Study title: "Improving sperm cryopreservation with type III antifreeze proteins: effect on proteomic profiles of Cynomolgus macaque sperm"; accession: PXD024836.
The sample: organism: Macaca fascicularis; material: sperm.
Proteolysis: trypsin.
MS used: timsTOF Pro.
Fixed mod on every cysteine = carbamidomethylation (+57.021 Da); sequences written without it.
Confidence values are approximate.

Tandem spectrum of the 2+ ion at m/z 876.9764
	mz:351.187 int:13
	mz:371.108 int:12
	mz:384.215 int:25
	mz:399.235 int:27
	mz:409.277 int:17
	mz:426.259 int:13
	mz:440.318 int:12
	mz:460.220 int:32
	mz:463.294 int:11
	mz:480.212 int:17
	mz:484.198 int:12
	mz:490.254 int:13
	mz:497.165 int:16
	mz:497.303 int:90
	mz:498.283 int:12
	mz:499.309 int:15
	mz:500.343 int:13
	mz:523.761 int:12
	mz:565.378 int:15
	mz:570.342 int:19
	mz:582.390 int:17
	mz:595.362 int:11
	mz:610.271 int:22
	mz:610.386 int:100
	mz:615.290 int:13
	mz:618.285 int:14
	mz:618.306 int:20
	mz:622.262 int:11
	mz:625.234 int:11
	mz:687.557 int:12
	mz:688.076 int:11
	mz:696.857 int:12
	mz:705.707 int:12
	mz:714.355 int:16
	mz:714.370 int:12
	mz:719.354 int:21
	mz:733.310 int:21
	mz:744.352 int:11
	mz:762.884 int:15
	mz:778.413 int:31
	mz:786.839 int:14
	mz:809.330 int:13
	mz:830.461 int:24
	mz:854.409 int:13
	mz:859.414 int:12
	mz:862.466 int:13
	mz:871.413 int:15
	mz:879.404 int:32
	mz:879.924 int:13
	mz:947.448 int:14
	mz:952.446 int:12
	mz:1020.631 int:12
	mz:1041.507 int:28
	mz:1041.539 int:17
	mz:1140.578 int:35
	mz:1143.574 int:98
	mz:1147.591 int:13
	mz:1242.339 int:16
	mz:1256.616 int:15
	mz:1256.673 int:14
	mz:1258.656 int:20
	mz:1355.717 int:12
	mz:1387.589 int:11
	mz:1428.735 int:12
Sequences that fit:
* AAAIAVLPVTLDTPMNR 0.90
Formula: C77H133N21O23S
Theoretical neutral mass: 1751.9604 Da
Share of listed intensity explained: 34%
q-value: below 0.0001
Neutral mass: 1751.938 Da
Stretches of unproven order: A1-A5, T10-L11, T13-R17
Peak labels:
| m/z | ion |
|---|---|
| 618.31 | y5 |
| 733.31 | y6 |
| 947.45 | y8 |
| 523.76 | y9++ |
| 1143.57 | y10 |
| 1256.67 | y11 |
| 1355.72 | y12 |
| 497.30 | b6 |
| 610.39 | b7 |
| 1020.63 | b11 |
| 582.39 | a7 |
| 409.28 | int(VLPV) |